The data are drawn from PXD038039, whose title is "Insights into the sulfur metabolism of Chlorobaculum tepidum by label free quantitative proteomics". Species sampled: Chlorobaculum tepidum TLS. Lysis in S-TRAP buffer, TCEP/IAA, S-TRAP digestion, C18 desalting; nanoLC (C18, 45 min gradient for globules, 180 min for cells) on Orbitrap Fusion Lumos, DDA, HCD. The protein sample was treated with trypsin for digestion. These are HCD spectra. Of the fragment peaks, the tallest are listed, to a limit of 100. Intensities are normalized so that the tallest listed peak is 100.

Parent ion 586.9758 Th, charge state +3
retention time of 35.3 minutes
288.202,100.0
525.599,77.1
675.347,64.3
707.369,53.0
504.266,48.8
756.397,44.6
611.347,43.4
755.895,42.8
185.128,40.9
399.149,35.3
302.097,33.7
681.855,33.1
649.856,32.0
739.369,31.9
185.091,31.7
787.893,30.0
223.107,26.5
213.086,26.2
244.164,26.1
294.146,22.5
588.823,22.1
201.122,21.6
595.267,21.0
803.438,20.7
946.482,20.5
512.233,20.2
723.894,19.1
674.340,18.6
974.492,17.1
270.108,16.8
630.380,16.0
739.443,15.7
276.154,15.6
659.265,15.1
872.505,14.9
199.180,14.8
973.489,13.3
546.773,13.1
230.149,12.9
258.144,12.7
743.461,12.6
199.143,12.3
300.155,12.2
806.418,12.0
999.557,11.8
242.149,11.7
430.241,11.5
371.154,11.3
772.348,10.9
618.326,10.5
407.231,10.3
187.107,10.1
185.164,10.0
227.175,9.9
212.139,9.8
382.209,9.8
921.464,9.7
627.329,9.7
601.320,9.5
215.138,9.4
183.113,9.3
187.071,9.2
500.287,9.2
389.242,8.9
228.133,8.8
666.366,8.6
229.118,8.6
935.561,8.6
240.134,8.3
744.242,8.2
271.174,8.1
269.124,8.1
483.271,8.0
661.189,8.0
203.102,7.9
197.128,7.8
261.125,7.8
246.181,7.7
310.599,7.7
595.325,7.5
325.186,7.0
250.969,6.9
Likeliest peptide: IAPDGEIM(ox)LKGPNIM(ox)K
How sure: very strong
Modifications: oxidation on M8 and oxidation on M15
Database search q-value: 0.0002
Protein: Long-chain-fatty-acid--CoA ligase, putative (CT1156, Q8KD98)
Organism: Chlorobaculum tepidum
Order not fixed by the main ion series: I1-A2, G5-E6, I7-L9, P12-N13, M15-K16
Peak identities:
525.599: y14 3+
675.347: y6
707.369: y13-CH4SO 2+
756.397: y14-CH4SO 2+ iso1
611.347: y6-CH4SO
755.895: y14-CH4SO 2+
185.128: b2
681.855: y12 2+
649.856: y12-CH4SO 2+
739.369: y13 2+
787.893: y14 2+
294.146: y2
588.823: y10 2+
803.438: y7
739.443: y7-CH4SO
230.149: y2-CH4SO
999.557: y9-CH4SO
618.326: y5
407.231: y3